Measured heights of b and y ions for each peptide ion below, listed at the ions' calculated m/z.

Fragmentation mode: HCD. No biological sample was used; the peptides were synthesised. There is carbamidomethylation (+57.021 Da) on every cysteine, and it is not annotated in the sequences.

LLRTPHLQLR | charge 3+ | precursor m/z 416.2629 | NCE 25
175.119/2 [y1]
288.203/1 [y2]
359.722/6 [b6++]
416.262/100 [y3]
510.807/2 [y8++]
529.346/8 [y4]
567.349/4 [y9++]
718.436/2 [b6]

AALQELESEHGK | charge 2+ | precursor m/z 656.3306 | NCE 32
143.081/27 [b2]
147.113/5 [y1]
204.134/25 [y2]
256.166/28 [b3]
341.193/58 [y3]
384.224/11 [b4]
470.236/12 [y4]
513.267/13 [b5]
528.751/11 [y9++]
557.268/50 [y5]
585.293/19 [y10++]
620.812/4 [y11++]
626.351/2 [b6]
686.310/51 [y6]
755.393/2 [b7]
799.394/75 [y7]
928.437/100 [y8]
1056.496/37 [y9]
1108.527/2 [b10]
1169.580/15 [y10]

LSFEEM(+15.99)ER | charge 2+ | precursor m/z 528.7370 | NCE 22
175.119/3 [y1]
201.123/47 [b2]
304.162/4 [y2]
348.192/3 [b3]
428.679/100 [y6++]
451.197/8 [y3]
472.195/18 [y7++]
477.234/6 [b4]
580.240/28 [y4]
606.277/2 [b5]
709.282/36 [y5]
856.351/62 [y6]
943.383/35 [y7]

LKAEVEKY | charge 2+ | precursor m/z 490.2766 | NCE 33
182.081/29 [y1]
242.186/29 [b2]
310.176/56 [y2]
313.223/10 [b3]
433.735/57 [y7++]
439.219/25 [y3]
442.266/7 [b4]
538.287/24 [y4]
541.334/8 [b5]
667.330/18 [y5]
670.377/9 [b6]
738.367/100 [y6]
798.472/6 [b7]
866.462/22 [y7]

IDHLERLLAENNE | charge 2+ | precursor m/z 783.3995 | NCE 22
148.060/12 [y1]
229.118/5 [b2]
262.103/30 [y2]
366.177/24 [b3]
376.146/54 [y3]
479.261/17 [b4]
495.790/6 [b8++]
505.189/39 [y4]
531.309/6 [b9++]
576.226/66 [y5]
595.830/23 [b10++]
608.304/7 [b5]
652.852/50 [b11++]
669.344/84 [y11++]
689.310/19 [y6]
709.873/90 [b12++]
726.857/15 [y12++]
764.405/11 [b6]
877.489/22 [b7]
958.495/10 [y8]
990.573/100 [b8]
1061.610/58 [b9]
1087.538/22 [y9]
1190.653/50 [b10]
1200.622/13 [y10]
1304.696/15 [b11]

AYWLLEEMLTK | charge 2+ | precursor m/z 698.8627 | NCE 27
147.113/7 [y1]
235.108/20 [b2]
248.160/13 [y2]
361.245/10 [y3]
421.187/53 [b3]
492.285/9 [y4]
534.271/19 [b4]
581.812/18 [y9++]
621.328/15 [y5]
647.355/7 [b5]
750.370/53 [y6]
776.398/3 [b6]
863.454/100 [y7]
905.440/3 [b7]
976.538/60 [y8]
1036.481/2 [b8]
1162.618/41 [y9]

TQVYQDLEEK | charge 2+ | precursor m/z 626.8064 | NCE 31
147.113/3 [y1]
230.114/100 [b2]
276.155/7 [y2]
329.182/16 [b3]
405.198/7 [y3]
462.719/2 [y7++]
492.245/2 [b4]
518.282/11 [y4]
633.309/13 [y5]
761.368/13 [y6]
924.431/46 [y7]
1023.499/51 [y8]

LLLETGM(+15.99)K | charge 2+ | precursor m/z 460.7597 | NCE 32
147.113/7 [y1]
227.175/58 [b2]
294.148/8 [y2]
340.259/3 [b3]
347.676/2 [y6++]
351.170/12 [y3]
404.218/1 [y7++]
452.217/40 [y4]
581.260/32 [y5]
694.344/100 [y6]
807.428/21 [y7]

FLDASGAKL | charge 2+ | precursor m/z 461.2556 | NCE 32
132.102/3 [y1]
260.197/46 [y2]
261.160/22 [b2]
331.234/8 [y3]
376.187/15 [b3]
388.255/15 [y4]
475.287/25 [y5]
546.325/27 [y6]
661.352/100 [y7]
774.436/23 [y8]

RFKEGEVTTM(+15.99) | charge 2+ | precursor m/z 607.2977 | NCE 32
166.053/100 [y1]
267.101/77 [y2]
368.149/16 [y3]
374.193/5 [b6++]
423.727/12 [b7++]
432.272/7 [b3]
467.217/2 [y4]
474.251/10 [b8++]
524.775/12 [b9++]
561.314/10 [b4]
618.336/5 [b5]
747.378/48 [b6]
846.447/47 [b7]
947.495/31 [b8]
1048.542/14 [b9]

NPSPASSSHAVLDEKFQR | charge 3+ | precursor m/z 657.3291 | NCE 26
212.103/30 [b2]
299.135/9 [b3]
354.195/2 [y5++]
450.246/1 [y3]
468.712/2 [b10++]
518.246/2 [b11++]
578.341/2 [y4]
632.302/20 [b13++]
665.349/1 [y11++]
707.383/2 [y5]
708.865/4 [y12++]
752.381/8 [y13++]
787.900/7 [y14++]
822.410/3 [y6]
836.426/100 [y15++]
879.942/23 [y16++]
928.469/2 [y17++]
935.495/4 [y7]
1034.563/2 [y8]
1105.600/1 [y9]

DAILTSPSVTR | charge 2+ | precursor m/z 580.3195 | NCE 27
175.119/1 [y1]
187.071/16 [b2]
276.167/1 [y2]
280.164/1 [y5++]
300.155/56 [b3]
413.239/10 [b4]
430.745/1 [y8++]
487.287/1 [y9++]
514.287/4 [b5]
559.320/31 [y5]
646.352/41 [y6]
747.400/100 [y7]
860.484/75 [y8]
973.568/3 [y9]